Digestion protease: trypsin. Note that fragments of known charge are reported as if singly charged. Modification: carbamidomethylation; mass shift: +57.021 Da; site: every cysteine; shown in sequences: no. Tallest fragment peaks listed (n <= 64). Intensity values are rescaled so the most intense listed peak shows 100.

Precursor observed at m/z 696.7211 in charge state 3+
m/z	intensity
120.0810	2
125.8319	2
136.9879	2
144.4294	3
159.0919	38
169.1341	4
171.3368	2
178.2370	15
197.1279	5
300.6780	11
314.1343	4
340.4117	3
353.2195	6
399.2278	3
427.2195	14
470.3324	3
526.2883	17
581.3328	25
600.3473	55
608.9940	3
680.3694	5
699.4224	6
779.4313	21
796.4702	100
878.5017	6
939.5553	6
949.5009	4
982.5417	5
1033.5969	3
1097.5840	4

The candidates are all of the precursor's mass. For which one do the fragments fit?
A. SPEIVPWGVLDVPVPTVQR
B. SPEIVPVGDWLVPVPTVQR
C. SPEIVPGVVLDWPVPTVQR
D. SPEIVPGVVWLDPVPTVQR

Answer: C
How many b and y ions match? 7 for A, 8 for B, 12 for C and 10 for D.

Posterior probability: 0.99
Annotation:
796.47: y7
600.35: y5
159.09: Imm-W
581.33: PGVVLD internal
779.43: b8
526.29: b5
427.22: b4
300.68: y5^2
699.42: y6
878.50: b9
353.22: VPGV internal
197.13: VP internal
680.37: b7
982.54: y8
1097.58: y9
314.13: b3
169.13: VP-CO internal
399.23: a4